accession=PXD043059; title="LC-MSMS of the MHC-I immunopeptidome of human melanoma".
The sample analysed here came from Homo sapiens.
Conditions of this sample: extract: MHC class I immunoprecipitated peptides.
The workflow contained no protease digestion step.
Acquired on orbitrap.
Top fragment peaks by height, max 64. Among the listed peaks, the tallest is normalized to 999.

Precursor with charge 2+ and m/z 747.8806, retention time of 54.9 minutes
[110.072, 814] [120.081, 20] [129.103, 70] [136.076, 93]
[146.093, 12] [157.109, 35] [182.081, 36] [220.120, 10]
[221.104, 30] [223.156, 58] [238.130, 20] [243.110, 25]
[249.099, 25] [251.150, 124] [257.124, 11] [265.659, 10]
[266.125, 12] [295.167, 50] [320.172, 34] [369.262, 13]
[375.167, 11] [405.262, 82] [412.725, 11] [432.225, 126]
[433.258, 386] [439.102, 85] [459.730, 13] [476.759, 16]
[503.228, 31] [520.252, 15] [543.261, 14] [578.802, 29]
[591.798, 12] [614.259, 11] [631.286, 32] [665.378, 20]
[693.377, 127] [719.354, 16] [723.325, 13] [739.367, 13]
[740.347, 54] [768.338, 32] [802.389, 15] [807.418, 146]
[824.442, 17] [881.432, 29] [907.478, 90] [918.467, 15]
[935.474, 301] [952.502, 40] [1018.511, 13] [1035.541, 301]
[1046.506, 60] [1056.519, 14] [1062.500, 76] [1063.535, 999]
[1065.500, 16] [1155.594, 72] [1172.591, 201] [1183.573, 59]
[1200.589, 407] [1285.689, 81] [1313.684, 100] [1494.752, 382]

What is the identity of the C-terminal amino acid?
Tyrosine [Y].

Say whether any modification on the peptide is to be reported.
The answer is no.

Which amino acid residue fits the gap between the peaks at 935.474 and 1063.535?
The residue matching the gap of 128.061 is glutamine (Q), residue mass 128.059.

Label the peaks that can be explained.
182.081: y1 +Y; 295.167: y2 +L; 432.225: y3 +H; 802.389: y6 +NQQ; 1062.500: y8 +PY; 320.172: b2 +RY; 433.258: b3 +L; 693.377: b5 +PY; 807.418: b6 +N; 935.474: b7 +Q; 1063.535: b8 +Q; 1200.589: b9 +H; 1313.684: b10 +L; 543.261: y4-NH3; 459.730: b7-NH3++; 1046.506: b8-NH3; 1183.573: b9-NH3; 591.798: b9-H2O++; 405.262: a3; 665.378: a5; 907.478: a7; 1035.541: a8; 1172.591: a9; 1285.689: a10; 739.367: precursor-NH3++; 1494.752: precursor; 223.156: internal-HL-CO; 238.130: internal-QH-CO; 243.110: internal-NQ; 251.150: internal-HL; 257.124: internal-QQ; 266.125: internal-QH; 375.167: internal-PYN; 503.228: internal-PYNQ; 631.286: internal-PYNQQ; 110.072: imm. H; 136.076: imm. Y

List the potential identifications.
RYLPYNQQHLY
Match confidence: very high, 99%

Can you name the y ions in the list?
y1, y2, y3, y6 and y8.

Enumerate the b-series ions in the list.
b2, b3, b5, b6, b7, b8, b9 and b10.